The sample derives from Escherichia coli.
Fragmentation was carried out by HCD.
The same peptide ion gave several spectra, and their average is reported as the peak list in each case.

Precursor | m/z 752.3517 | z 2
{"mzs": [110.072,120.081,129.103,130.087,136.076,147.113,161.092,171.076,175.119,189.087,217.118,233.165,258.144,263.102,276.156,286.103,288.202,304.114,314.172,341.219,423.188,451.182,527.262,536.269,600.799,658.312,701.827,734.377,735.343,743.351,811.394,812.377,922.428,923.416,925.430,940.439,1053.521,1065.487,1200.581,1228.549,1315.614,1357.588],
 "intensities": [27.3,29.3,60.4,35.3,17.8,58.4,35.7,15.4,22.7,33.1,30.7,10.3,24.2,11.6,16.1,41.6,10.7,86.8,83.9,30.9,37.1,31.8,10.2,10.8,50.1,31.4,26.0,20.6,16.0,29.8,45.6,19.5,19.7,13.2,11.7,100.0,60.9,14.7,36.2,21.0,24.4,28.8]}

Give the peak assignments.
120.081 -> immonium F | 129.103 -> y1-H2O+ | 130.087 -> y1-NH3+ | 136.076 -> immonium Y | 147.113 -> y1+ | 161.092 -> a2+ | 171.076 -> b2-H2O+ | 189.087 -> b2+ | 258.144 -> y2-H2O+ | 263.102 -> internal DF | 276.156 -> y2+ | 286.103 -> b3-H2O+ | 304.114 -> b3+ | 423.188 -> a4+ | 451.182 -> b4+ | 527.262 -> y8++ | 600.799 -> y9++ | 658.312 -> y10++ | 701.827 -> y11++ | 743.351 -> precursor-H2O++ | 811.394 -> y6+ | 922.428 -> y7-H2O+ | 923.416 -> y7-NH3+ | 940.439 -> y7+ | 1053.521 -> y8+ | 1065.487 -> b9+ | 1200.581 -> y9+ | 1228.549 -> b10+ | 1315.614 -> y10+ | 1357.588 -> b11+

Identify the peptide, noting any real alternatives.
* TSDFIESREYEK, near certain

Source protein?
ADP-L-glycero-D-manno-heptose-6-epimerase (hldD, P67910), residues 124 to 135.

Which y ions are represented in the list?
y1, y2, y6, y7, y8, y9, y10 and y11.

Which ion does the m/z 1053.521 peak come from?
The ion at m/z 1053.521 is y8+, corresponding to the last 8 residues (IESREYEK), charge 1+.

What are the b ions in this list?
b2, b3, b4, b9, b10 and b11.